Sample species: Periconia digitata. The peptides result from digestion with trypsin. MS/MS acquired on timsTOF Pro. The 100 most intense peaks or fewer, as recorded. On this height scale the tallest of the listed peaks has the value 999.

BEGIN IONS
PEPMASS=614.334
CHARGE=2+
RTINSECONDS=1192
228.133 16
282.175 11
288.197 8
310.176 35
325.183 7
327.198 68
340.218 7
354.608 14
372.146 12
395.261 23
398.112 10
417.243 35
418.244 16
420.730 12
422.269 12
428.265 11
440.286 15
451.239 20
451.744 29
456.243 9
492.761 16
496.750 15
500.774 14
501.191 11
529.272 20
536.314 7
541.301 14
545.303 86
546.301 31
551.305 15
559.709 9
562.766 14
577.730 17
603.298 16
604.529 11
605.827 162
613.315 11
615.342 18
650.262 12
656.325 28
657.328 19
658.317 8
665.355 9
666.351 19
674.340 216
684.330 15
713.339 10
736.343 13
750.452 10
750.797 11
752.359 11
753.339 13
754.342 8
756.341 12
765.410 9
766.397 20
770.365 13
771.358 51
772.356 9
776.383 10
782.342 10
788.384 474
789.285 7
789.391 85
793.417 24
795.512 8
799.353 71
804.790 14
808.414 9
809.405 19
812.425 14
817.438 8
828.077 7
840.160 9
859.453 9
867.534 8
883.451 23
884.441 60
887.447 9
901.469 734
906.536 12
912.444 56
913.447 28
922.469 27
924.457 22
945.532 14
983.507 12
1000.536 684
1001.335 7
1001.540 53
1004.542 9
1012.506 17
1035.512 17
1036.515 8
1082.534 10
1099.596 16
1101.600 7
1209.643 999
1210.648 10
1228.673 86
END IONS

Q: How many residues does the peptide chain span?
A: Peptide length = 10 residues.

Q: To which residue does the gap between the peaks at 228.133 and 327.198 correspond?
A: The gap amounts to 99.065; the matching residue is valine (V) at residue mass 99.068.

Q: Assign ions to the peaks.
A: 288.197: y2 +LR | 417.243: y3 +E | 545.303: y4 +Q | 674.340: y5 +E | 788.384: y6 +N | 901.469: y7 +L | 451.239: y7^2 | 1000.536: y8 +V | 500.774: y8^2 | 1099.596: y9 +V | 228.133: b2 +QV | 327.198: b3 +V | 440.286: b4 +L | 656.325: y5-H2O | 770.365: y6-H2O | 771.358: y6-NH3 | 883.451: y7-H2O | 884.441: y7-NH3 | 983.507: y8-NH3 | 541.301: y9-H2O^2 | 310.176: b3-NH3 | 422.269: b4-H2O | 536.314: b5-H2O | 665.355: b6-H2O | 666.351: b6-NH3 | 793.417: b7-H2O | 922.469: b8-H2O | 605.827: precursor-NH3^2 | 372.146: internal NEQ | 456.243: internal VLNE | 501.191: internal NEQE | 418.244: y3 M+1 | 546.301: y4 M+1 | 657.328: y5-H2O M+1 | 772.356: y6-NH3 M+1 | 789.391: y6 M+1 | 1001.540: y8 M+1

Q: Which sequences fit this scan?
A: QVVLNEQELR, 0.99

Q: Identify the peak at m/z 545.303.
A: The peak at m/z 545.303 is the ion y4, which here means the last 4 residues (QELR), charge 1+.

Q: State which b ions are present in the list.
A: b2, b3 and b4.

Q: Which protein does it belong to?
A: Jacalin-type lectin domain-containing protein (PDIGIT_LOCUS12152, A0A9W4UPD7), residues 578 to 587.

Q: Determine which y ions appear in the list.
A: y2, y3, y4, y5, y6, y7, y8 and y9.